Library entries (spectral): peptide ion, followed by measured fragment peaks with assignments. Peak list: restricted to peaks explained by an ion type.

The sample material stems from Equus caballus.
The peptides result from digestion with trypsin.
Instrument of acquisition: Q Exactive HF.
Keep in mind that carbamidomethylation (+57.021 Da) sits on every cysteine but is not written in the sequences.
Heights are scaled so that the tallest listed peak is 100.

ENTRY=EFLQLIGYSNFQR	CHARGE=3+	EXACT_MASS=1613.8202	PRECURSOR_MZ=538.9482
         m/z     Relative          ion
======================================
      136.08          100       imm(Y)
      175.12            9           y1
      202.08           17  internal SN
      242.15           22  internal LQ
      249.12            6           a2
      277.12            6           b2
      372.19            8       b3-H2O
      389.22            5 internal FLQ
      450.25            8           y3
      651.32           29           y5
      814.38            6           y6
      871.40           34           y7
Estimated confidence: 99%

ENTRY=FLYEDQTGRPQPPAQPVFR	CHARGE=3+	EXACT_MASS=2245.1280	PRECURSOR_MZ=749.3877
         m/z     Relative          ion
======================================
      136.08           60       imm(Y)
      158.09            2       y1-NH3
      169.10            2  internal PA
      169.13            3 internal PV-CO
      175.12           20           y1
      197.13            3  internal PV
      226.12            3  internal PQ
      233.17          100           a2
      244.09            3  internal DQ
      261.16           24           b2
      265.12           15 internal YE-CO
      293.11           14  internal YE
      305.16            7       y2-NH3
      394.21            4 internal QPPA
      501.28            8       y4-NH3
      518.31           16           y4
      717.40            3           y6
      725.90            2        y13^2
      789.93            4        y14^2
      814.45           10           y7
      847.44            8        y15^2
      911.51           23           y8
      911.97            4        y16^2
      993.50           16        y17^2
     1136.62           20          y10
Estimated confidence: 99%

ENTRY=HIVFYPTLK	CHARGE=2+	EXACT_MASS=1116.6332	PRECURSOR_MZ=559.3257
         m/z     Relative          ion
======================================
      130.09           16       y1-NH3
      136.08           66       imm(Y)
      147.11           22           y1
      185.17            5 internal IV-CO
      213.16            5  internal IV
      223.16          100           a2
      247.14            7  internal VF
      251.15           34           b2
      260.20           16           y2
      332.21           16       b3-H2O
      458.30           39           y4
      497.29            9           b4
      621.36            7           y5
      660.35            7           b5
      867.50            6           y7
Estimated confidence: 95%